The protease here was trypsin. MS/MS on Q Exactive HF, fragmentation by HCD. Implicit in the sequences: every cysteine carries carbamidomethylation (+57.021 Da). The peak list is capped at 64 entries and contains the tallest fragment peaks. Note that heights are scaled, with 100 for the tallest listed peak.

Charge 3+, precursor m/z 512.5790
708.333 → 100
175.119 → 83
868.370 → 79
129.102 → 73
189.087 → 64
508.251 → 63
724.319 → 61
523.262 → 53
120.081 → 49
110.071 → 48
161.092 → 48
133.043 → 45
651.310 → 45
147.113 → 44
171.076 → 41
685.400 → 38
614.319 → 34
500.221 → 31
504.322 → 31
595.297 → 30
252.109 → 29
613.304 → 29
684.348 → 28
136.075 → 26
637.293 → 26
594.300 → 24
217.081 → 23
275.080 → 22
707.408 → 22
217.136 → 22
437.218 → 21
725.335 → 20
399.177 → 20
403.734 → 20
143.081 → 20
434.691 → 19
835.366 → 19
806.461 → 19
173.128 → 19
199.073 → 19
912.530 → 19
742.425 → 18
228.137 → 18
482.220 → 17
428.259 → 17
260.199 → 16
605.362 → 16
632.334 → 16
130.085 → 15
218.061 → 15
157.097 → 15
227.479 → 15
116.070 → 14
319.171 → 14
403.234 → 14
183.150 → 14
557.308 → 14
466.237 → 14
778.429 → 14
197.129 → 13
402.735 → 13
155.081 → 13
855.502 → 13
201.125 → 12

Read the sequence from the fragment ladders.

The 3+ precursor ion, m/z 512.5790, has neutral mass 1534.715 Da.

y series, C-terminal residue first, counted from water plus a proton (19.018):
y1 175.119: +156.101 = R
y3 437.218: +262.099 = a gap that may be D + F, or M + M (this step gives no order)
y4 508.251: +71.033 = A
y5 637.293: +129.042 = E
y6 724.319: +87.026 = S
Delta (MH+ - last y): 811.40 = a gap, not read here

b series, N-terminal residue first, counted from a proton (1.007):
b2 252.109: +251.102 = a gap that may be H + N (this step gives no order)
b3 399.177: +147.068 = F
b4 500.221: +101.044 = T
b5 613.304: +113.083 = L/I
b6 684.348: +71.044 = A

Across the two ladders, b 684.348 to the complement of y 724.319: 128.06 = Q

From these steps alone: <gap 251.102>FTLAQSEA<gap 262.099>R. Read L as L or I.

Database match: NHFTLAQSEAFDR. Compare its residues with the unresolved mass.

251.102: NH, 251.102 by calculation
262.099: FD, 262.095 by calculation
Whole peptide: calculated 1534.716 Da, measured 1534.715.

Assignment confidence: high
Peak identities:
* 175.12 = y1+
* 437.22 = y3+
* 508.25 = y4+
* 637.29 = y5+
* 724.32 = y6+
* 252.11 = b2+
* 399.18 = b3+
* 500.22 = b4+
* 613.30 = b5+
* 684.35 = b6+
* 835.37 = y7-NH3+
* 482.22 = b4-H2O+
* 595.30 = b5-H2O+
* 110.07 = immonium H
* 120.08 = immonium F